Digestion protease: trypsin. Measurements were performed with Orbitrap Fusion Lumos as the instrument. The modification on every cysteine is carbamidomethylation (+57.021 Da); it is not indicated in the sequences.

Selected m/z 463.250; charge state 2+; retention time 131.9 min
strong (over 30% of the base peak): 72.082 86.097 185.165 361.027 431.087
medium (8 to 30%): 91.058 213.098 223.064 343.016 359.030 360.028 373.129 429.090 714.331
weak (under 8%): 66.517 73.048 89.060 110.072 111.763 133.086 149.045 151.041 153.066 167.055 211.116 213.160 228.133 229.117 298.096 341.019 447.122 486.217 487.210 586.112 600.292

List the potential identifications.
VINLICHG
P(correct): 0.98
Could also be: none

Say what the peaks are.
ion	m/z
imm. V	72.082
imm. L/I	86.097
imm. H	110.072
a2	185.165
y2	213.098
b2	213.160
y3	373.129
y4	486.217